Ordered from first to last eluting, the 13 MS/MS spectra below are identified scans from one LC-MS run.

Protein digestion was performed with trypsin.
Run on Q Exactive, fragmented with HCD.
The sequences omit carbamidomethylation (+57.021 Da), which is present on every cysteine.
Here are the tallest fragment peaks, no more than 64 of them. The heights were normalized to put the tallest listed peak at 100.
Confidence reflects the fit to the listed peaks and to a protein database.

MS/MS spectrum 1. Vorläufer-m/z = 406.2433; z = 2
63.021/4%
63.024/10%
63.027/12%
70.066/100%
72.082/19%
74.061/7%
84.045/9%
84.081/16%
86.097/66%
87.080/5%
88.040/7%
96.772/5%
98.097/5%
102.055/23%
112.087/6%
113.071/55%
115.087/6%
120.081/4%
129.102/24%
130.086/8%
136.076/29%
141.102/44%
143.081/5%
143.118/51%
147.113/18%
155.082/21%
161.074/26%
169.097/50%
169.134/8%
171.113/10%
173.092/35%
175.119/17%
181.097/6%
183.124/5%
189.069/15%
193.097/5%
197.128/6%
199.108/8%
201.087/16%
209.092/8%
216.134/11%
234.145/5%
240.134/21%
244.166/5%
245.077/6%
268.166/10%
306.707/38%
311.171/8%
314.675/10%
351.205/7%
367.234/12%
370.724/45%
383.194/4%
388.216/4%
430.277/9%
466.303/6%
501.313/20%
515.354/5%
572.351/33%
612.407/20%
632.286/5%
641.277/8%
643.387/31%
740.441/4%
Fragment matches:
y_1+ +R: 175.119
y_4+ +ALA: 430.277
y_5+ +A: 501.313
y_6+ +A: 572.351
y_7+ +A: 643.387
b_2+ +PA: 169.097
b_3+ +A: 240.134
b_4+ +A: 311.171
a_2+: 141.102
imm. P: 70.066
imm. L/I: 86.097
imm. R-NH3: 112.087
Rank 1: PAAAAALAR
How sure: high, 95%

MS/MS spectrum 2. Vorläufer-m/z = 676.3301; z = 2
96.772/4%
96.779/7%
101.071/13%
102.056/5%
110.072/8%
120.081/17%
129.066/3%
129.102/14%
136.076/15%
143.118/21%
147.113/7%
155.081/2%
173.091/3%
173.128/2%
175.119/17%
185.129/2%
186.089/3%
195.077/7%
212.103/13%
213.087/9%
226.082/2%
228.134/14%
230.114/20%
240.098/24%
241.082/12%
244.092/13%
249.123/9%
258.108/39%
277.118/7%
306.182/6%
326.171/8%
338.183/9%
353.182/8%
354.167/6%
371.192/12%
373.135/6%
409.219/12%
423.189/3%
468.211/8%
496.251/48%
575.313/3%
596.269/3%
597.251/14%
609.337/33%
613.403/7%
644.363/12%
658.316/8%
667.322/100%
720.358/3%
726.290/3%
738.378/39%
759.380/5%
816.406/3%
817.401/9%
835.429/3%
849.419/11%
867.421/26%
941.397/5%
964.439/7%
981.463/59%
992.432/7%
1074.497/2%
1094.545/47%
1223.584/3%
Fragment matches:
y_1+ +R: 175.119
y_2+ +Y: 338.183
y_3+ +A: 409.219
y_4+ +S: 496.251
y_5+ +I: 609.337
y_6+ +E: 738.378
y_7+ +E: 867.421
y_8+ +N: 981.463
y_9+ +I: 1094.545
y_10+ +E: 1223.584
b_2+ +QE: 258.108
b_3+ +I: 371.192
y_8-NH3+: 964.439
b_2-H2O+: 240.098
b_2-NH3+: 241.082
b_3-H2O+: 353.182
b_3-NH3+: 354.167
b_4-NH3+: 468.211
b_5-H2O+: 596.269
b_5-NH3+: 597.251
b_6-NH3+: 726.290
a_1+: 101.071
a_2+: 230.114
parent-H2O++: 667.322
int. NE-H2O: 226.082
int. IN: 228.134
int. NE: 244.092
int. NEE: 373.135
imm. E: 102.056
imm. Y: 136.076
Rank 1: QEINEEISAYR
How sure: very high, 99%

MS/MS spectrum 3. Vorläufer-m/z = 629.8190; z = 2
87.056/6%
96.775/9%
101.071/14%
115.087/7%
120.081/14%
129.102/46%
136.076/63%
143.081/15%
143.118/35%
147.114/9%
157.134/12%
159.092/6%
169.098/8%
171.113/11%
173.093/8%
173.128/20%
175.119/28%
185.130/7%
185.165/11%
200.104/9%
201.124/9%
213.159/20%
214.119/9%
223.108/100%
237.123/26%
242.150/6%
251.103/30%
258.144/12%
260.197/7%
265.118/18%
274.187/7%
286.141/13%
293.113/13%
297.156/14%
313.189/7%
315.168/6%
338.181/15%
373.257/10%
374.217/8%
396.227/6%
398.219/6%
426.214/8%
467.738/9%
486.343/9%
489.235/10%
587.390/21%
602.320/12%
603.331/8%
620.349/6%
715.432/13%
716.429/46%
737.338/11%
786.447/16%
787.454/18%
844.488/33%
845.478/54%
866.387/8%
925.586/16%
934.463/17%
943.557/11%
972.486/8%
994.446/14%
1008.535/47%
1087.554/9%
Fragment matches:
y_1+ +R: 175.119
y_2+ +V: 274.187
y_3+ +V: 373.257
y_4+ +L: 486.343
y_5+ +T: 587.390
y_6+ +E: 716.429
y_7+ +E: 845.478
y_8+ +Y: 1008.535
b_2+ +SY: 251.103
a_2+: 223.108
imm. Y: 136.076
Rank 1: SYYEETLVVR
How sure: very high, 99%

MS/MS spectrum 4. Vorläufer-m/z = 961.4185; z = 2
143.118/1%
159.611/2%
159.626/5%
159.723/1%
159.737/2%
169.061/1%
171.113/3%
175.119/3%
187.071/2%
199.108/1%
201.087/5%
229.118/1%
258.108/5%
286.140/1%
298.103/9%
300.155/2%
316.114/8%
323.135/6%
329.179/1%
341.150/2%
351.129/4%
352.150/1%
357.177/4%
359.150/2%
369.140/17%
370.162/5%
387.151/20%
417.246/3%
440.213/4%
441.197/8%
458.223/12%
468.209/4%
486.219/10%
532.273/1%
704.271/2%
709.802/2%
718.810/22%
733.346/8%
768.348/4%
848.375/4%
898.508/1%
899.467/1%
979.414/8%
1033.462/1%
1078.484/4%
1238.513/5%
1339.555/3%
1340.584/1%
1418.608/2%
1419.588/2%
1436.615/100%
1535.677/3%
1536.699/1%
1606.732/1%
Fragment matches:
y_1+ +R: 175.119
y_3+ +LE: 417.246
y_4+ +D: 532.273
y_6+ +SN: 733.346
y_7+ +D: 848.375
y_8+ +M: 979.414
y_9+ +V: 1078.484
y_10+ +C: 1238.513
y_11+ +T: 1339.555
y_12+ +P: 1436.615
y_12++: 718.810
y_13+ +V: 1535.677
y_13++: 768.348
y_14+ +A: 1606.732
b_2+ +EG: 187.071
b_3+ +E: 316.114
b_4+ +A: 387.151
b_5+ +V: 486.219
y_12-H2O+: 1418.608
y_12-NH3+: 1419.588
y_12-H2O++: 709.802
b_2-H2O+: 169.061
b_3-H2O+: 298.103
b_4-H2O+: 369.140
b_5-H2O+: 468.209
a_5+: 458.223
int. AV-CO: 143.118
int. AV: 171.113
int. PT: 199.108
int. EA: 201.087
int. DL: 229.118
int. GEA: 258.108
int. EAV: 300.155
int. GEAV: 357.177
int. PTCVMD: 704.271
Rank 1: EGEAVPTCVMDSNDLER
How sure: very high, 99%

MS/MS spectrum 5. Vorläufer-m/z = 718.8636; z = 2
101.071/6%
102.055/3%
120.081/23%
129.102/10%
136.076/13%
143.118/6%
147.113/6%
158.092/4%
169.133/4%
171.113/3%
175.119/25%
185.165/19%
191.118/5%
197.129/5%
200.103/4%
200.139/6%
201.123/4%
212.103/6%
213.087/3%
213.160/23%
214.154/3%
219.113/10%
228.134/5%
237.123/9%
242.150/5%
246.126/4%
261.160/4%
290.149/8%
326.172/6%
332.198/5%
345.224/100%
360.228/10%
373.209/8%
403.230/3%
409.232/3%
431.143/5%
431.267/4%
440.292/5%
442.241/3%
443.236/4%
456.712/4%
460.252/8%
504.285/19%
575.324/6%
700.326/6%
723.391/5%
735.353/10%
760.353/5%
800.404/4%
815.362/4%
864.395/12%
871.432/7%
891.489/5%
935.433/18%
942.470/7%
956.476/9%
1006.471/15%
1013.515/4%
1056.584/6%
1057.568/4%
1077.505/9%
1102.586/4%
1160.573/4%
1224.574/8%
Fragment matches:
y_1+ +K: 147.113
y_4+ +PM(+15.99)I: 504.285
y_5+ +A: 575.324
y_6+ +C: 735.353
y_7+ +E: 864.395
y_8+ +A: 935.433
y_9+ +A: 1006.471
y_10+ +A: 1077.505
y_11+ +F: 1224.574
b_2+ +VL: 213.160
b_3+ +F: 360.228
b_4+ +A: 431.267
y_1-H2O+: 129.102
y_8-CH4SO+: 871.432
y_9-CH4SO+: 942.470
y_10-CH4SO+: 1013.515
y_11-CH4SO+: 1160.573
a_2+: 185.165
int. FAA: 290.149
int. LFA: 332.198
imm. E: 102.055
imm. F: 120.081
Rank 1: VLFAAAECAPM(+15.99)IK
How sure: high, 90%

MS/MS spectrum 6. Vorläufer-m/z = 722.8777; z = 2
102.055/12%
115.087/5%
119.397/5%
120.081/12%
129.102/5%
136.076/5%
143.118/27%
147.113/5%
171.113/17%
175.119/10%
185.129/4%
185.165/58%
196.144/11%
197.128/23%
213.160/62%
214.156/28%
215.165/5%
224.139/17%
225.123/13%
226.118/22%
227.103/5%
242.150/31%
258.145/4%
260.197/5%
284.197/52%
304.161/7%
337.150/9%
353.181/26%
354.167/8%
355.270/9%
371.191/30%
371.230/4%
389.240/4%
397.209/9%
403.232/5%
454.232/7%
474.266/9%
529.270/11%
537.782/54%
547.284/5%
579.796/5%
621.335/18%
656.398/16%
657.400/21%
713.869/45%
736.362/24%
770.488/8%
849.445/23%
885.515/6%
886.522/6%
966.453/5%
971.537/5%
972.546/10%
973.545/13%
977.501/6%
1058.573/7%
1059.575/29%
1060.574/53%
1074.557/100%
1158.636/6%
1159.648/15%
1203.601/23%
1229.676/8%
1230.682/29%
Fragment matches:
y_1+ +R: 175.119
y_2+ +E: 304.161
y_3+ +V: 403.232
y_4+ +A: 474.266
y_5+ +F: 621.335
y_6+ +D: 736.362
y_7+ +L: 849.445
y_8+ +Q: 977.501
y_9+ +P: 1074.557
y_9++: 537.782
y_10+ +E: 1203.601
b_2+ +QL: 242.150
b_3+ +E: 371.191
y_9-NH3++: 529.270
b_2-H2O+: 224.139
b_2-NH3+: 225.123
b_3-H2O+: 353.181
b_3-NH3+: 354.167
a_2+: 214.156
parent-H2O++: 713.869
int. AV-CO: 143.118
int. AV: 171.113
int. PQ: 226.118
int. EP: 227.103
int. PQLD: 454.232
imm. E: 102.055
imm. F: 120.081
Rank 1: QLEPQLDFAVER
How sure: very high, 99%

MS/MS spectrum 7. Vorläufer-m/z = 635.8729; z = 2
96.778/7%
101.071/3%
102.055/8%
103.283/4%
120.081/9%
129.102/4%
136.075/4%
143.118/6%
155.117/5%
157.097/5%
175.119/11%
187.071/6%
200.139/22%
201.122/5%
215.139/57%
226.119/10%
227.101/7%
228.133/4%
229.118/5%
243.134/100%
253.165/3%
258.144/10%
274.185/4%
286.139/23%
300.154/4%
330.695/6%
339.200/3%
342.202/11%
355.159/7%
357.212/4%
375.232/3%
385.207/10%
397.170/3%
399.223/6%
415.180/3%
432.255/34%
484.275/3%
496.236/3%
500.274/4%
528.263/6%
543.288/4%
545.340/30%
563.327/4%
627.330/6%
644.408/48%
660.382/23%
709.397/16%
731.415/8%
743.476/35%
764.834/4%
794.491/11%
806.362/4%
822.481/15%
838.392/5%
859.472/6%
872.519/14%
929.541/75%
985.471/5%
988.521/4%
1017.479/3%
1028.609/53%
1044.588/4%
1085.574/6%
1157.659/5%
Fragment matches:
y_1+ +R: 175.119
y_2+ +V: 274.185
y_3+ +T: 375.232
y_4+ +G: 432.255
y_5+ +L: 545.340
y_6+ +V: 644.408
y_7+ +V: 743.476
y_8+ +E: 872.519
y_9+ +G: 929.541
y_10+ +V: 1028.609
y_11+ +E: 1157.659
b_2+ +LE: 243.134
b_3+ +V: 342.202
b_4+ +G: 399.223
b_5+ +E: 528.263
b_6+ +V: 627.330
a_2+: 215.139
a_5+: 500.274
int. VG-CO: 129.102
int. VG: 157.097
int. GE: 187.071
int. TV: 201.122
int. EV: 229.118
int. GTV: 258.144
int. EVG: 286.139
int. VGEV: 385.207
int. EVGE: 415.180
imm. E: 102.055
Rank 1: LEVGEVVLGTVR
How sure: very high, 99%

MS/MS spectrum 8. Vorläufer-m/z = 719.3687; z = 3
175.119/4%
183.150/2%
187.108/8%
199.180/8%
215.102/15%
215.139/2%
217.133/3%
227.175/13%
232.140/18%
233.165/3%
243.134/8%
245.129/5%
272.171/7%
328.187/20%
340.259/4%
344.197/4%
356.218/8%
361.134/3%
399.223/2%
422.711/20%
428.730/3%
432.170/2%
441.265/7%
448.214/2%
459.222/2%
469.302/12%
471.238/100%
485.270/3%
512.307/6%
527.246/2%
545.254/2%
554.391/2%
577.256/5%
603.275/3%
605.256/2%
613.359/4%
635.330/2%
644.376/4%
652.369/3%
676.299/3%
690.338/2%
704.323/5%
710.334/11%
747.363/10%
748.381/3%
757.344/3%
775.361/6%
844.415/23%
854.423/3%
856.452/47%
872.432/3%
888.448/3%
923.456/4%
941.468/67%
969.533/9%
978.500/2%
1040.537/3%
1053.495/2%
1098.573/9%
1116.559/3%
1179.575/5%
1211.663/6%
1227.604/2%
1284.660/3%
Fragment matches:
y_1+ +R: 175.119
y_2+ +G: 232.140
y_4+ +TD: 448.214
y_5+ +E: 577.256
y_6+ +I: 690.338
y_7+ +G: 747.363
y_8+ +P: 844.415
y_8++: 422.711
y_9+ +P: 941.468
y_9++: 471.238
y_10+ +V: 1040.537
y_12+ +PF: 1284.660
b_4+: 441.265
b_5+ +A: 512.307
b_6+ +T: 613.359
b_9+ +GSD: 872.432
b_11+ +PF: 1116.559
y_9-H2O+: 923.456
b_7-H2O+: 652.369
b_9-H2O+: 854.423
int. IE-CO: 215.139
int. PF-CO: 217.133
int. IE: 243.134
int. PF: 245.129
int. PFV: 344.197
int. TGSD: 361.134
int. DPFV: 459.222
Rank 1: EVIVATGSDPFVPPGIETDGR
How sure: high, 95%

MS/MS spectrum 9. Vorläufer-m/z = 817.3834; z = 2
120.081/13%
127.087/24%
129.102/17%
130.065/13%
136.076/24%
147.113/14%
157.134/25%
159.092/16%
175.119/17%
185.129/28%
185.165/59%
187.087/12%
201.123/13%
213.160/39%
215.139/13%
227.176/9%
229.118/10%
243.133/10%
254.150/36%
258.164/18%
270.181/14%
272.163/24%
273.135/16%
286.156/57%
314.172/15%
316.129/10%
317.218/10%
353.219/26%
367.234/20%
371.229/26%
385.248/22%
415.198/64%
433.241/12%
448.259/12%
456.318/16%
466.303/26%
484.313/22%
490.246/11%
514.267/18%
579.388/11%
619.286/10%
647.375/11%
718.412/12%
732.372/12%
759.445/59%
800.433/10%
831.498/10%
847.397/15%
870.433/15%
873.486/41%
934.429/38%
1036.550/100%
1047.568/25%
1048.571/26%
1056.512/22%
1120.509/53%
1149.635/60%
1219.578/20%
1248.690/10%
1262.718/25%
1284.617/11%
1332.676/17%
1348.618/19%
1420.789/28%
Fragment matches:
y_1+ +R: 175.119
y_4+ +AM(+15.99)P: 490.246
y_5+ +E: 619.286
y_6+ +L: 732.372
y_7+ +D: 847.397
y_8+ +S: 934.429
y_9+ +W: 1120.509
y_10+ +V: 1219.578
y_11+ +E: 1348.618
b_2+ +VW: 286.156
b_3+ +E: 415.198
b_4+ +V: 514.267
y_8-CH4SO+: 870.433
y_9-CH4SO+: 1056.512
y_11-CH4SO+: 1284.617
int. LEA: 314.172
imm. W: 159.092
Rank 1: VWEVWSDLEAM(+15.99)PR
How sure: high, 90%
Probably mixed in: VLGTLIYNPTLMAVK/2 at m/z 816.97, with y_1+ 147.113, b_2+ 213.160, b_3+ 270.181, y_3+ 317.218, b_4+ 371.229, y_4+ 448.259, b_5+ 484.313, y_7+ 759.445, y_8+ 873.486, y_9+ 1036.550, y_10+ 1149.635, y_11+ 1262.718, y_13+ 1420.789

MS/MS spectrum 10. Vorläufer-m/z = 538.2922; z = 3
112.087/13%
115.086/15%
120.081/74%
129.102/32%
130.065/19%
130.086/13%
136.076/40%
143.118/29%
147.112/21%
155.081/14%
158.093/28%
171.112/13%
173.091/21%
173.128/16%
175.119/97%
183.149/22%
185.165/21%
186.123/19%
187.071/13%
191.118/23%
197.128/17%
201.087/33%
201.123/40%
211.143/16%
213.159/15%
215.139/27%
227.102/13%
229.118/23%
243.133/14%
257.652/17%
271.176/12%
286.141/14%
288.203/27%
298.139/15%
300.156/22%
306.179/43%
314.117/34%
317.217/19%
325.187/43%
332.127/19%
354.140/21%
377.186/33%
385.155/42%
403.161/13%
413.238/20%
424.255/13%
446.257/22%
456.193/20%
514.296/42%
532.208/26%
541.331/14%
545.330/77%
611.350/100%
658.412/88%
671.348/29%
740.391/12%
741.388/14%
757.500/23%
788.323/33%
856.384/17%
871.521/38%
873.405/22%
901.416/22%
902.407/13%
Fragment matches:
y_1+ +K: 147.112
y_3+ +AV: 317.217
y_4+ +E: 446.257
y_5+ +V: 545.330
y_6+ +I: 658.412
y_8+ +NV: 871.521
y_10++ +PL: 541.331
b_2+ +EA: 201.087
b_3+ +M: 332.127
b_4+ +A: 403.161
b_5+ +E: 532.208
b_8+ +PLN: 856.384
y_1-H2O+: 129.102
y_1-NH3+: 130.086
b_3-H2O+: 314.117
b_4-H2O+: 385.155
a_2+: 173.091
int. AEP: 298.139
int. VEA: 300.156
int. PLN: 325.187
int. IVEA: 413.238
int. PLNV: 424.255
Rank 1: EAMAEPLNVIVEAVK
How sure: very high, 99%

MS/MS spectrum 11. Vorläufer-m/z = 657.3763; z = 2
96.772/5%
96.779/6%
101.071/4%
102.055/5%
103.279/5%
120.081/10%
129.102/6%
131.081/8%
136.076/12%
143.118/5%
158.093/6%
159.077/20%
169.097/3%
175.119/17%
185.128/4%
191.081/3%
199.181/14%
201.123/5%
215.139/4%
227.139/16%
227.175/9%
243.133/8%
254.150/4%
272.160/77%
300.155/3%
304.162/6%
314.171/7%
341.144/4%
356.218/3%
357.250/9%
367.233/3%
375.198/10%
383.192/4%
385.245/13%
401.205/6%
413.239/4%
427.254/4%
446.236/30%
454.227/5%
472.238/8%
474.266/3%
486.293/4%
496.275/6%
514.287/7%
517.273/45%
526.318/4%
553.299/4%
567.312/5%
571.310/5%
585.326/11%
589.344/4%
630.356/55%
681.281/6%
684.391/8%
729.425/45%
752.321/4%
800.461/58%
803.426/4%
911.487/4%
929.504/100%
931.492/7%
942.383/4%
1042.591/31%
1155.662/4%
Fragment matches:
y_1+ +R: 175.119
y_2+ +E: 304.162
y_3+ +A: 375.198
y_4+ +A: 446.236
y_5+ +A: 517.273
y_6+ +L: 630.356
y_7+ +V: 729.425
y_8+ +A: 800.461
y_9+ +E: 929.504
y_10+ +I: 1042.591
b_2+ +SA: 159.077
b_3+ +L: 272.160
b_4+ +I: 385.245
b_5+ +E: 514.287
b_6+ +A: 585.326
b_7+ +V: 684.391
y_1-NH3+: 158.093
y_9-H2O+: 911.487
b_3-H2O+: 254.150
b_4-H2O+: 367.233
b_5-H2O+: 496.275
b_6-H2O+: 567.312
a_2+: 131.081
a_4+: 357.250
a_5+: 486.293
int. AL: 185.128
int. LI-CO: 199.181
int. IE-CO: 215.139
int. LI: 227.175
int. IE: 243.133
int. EAV: 300.155
int. IEA: 314.171
int. LIE: 356.218
int. IEAV: 413.239
int. ALIE: 427.254
imm. E: 102.055
Rank 1: SALIEAVLAAAER
How sure: very high, 99%

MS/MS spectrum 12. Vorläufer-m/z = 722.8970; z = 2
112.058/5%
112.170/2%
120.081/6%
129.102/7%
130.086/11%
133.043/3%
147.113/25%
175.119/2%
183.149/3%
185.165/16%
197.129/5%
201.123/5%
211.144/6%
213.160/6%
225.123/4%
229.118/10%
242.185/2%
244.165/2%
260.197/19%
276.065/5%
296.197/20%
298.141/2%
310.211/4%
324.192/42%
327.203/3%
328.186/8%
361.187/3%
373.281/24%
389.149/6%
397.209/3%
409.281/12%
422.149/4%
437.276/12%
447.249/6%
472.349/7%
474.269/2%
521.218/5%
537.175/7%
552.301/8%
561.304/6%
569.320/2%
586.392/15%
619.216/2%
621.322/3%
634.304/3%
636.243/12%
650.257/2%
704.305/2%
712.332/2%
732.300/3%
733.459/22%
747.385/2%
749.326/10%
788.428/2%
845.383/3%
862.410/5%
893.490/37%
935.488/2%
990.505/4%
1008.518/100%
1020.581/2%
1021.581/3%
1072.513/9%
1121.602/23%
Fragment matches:
y_1+ +K: 147.113
y_2+ +L: 260.197
y_3+ +L: 373.281
y_4+ +V: 472.349
y_5+ +N: 586.392
y_6+ +F: 733.459
y_7+ +C: 893.490
y_7++: 447.249
y_8+ +D: 1008.518
y_9+ +I: 1121.602
y_9++: 561.304
b_2+ +(-17.03)-QL: 225.123
b_3+ +V: 324.192
b_4+ +I: 437.276
b_5+ +D: 552.301
b_6+ +C: 712.332
b_9+ +FNV: 1072.513
y_1-H2O+: 129.102
y_1-NH3+: 130.086
y_2-H2O+: 242.185
y_8-H2O+: 990.505
a_2+: 197.129
a_3+: 296.197
a_4+: 409.281
int. LV-CO: 185.165
int. ID-CO: 201.123
int. LV: 213.160
int. ID: 229.118
int. DC: 276.065
int. NVL: 327.203
int. VID: 328.186
int. FNV: 361.187
int. IDC: 389.149
int. CFN: 422.149
int. FNVL: 474.269
int. CFNV: 521.218
int. DCFN: 537.175
imm. F: 120.081
imm. C(cam): 133.043
Rank 1: (-17.03)-QLVIDCFNVLLK
How sure: very high, 99%

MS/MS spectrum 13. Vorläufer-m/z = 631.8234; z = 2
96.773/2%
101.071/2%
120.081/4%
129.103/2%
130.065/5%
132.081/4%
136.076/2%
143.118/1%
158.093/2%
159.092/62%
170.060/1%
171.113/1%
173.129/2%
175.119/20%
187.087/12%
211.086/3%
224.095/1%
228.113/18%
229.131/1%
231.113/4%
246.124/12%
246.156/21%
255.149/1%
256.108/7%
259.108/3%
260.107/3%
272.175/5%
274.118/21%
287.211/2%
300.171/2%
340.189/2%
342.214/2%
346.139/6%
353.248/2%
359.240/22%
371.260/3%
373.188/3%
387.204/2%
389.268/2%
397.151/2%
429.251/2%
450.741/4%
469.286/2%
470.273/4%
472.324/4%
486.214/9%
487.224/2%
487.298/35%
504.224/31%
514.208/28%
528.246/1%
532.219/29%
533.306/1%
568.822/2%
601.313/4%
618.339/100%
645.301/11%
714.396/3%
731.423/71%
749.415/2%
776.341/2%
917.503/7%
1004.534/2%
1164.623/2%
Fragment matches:
y_1+ +R: 175.119
y_2+ +A: 246.156
y_3+ +L: 359.240
y_4+ +Q: 487.298
y_5+ +M: 618.339
y_6+ +L: 731.423
y_7+ +W: 917.503
y_8+ +S: 1004.534
b_2+ +(-17.03)-QF: 259.108
b_3+ +S: 346.139
b_4+ +W: 532.219
b_5+ +L: 645.301
b_6+ +M: 776.341
y_1-NH3+: 158.093
y_2-NH3+: 229.131
y_3-NH3+: 342.214
y_4-H2O+: 469.286
y_4-NH3+: 470.273
y_5-NH3+: 601.313
y_6-NH3+: 714.396
y_7-NH3++: 450.741
b_4-H2O+: 514.208
a_2+: 231.113
a_4+: 504.224
int. SW-CO: 246.124
int. SW-H2O: 256.108
int. MQ: 260.107
int. WL-CO: 272.175
int. SW: 274.118
int. WL: 300.171
int. LMQ: 373.188
int. SWL: 387.204
imm. Q: 101.071
imm. F: 120.081
imm. W: 159.092
Rank 1: (-17.03)-QFSWLMQLAR
How sure: very high, 99%